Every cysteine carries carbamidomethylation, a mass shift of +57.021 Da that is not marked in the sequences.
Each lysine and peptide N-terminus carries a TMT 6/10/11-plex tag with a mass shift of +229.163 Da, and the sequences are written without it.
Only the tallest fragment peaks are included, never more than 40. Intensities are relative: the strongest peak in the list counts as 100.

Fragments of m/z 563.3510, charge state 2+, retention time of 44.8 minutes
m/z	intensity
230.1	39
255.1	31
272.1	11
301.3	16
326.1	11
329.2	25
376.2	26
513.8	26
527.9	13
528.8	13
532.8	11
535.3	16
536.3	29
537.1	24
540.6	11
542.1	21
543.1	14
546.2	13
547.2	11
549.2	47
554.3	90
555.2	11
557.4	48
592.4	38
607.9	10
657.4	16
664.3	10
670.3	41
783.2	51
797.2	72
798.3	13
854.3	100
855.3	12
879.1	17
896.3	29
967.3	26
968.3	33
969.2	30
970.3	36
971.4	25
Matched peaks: 272.1 y2, 797.2 y8, 329.2 b1, 557.4 b4, 670.3 b5, 783.2 b6, 854.3 b7, 326.1 y3-NH3, 301.3 a1, 554.3 prec-H2O++, 798.3 y8 isotope, 855.3 b7 isotope
Leading candidate: VGGNLLAPR
Estimated confidence: near certain
Modified residues: only the fixed ones
Source protein: Receptor-type tyrosine-protein phosphatase F (Ptprf, A2A8L5)
Organism: Mus musculus
Neutral mass: 1124.687 Da
Residues the ladder does not order: G2-N4, P8-R9

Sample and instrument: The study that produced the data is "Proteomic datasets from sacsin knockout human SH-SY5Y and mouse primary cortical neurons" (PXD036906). In terms of species, the sample is from Mus musculus. Enzymatic digestion was performed using trypsin. MS/MS fragmentation: CID. Fragment masses are of low resolution, good to about 0.5 m/z.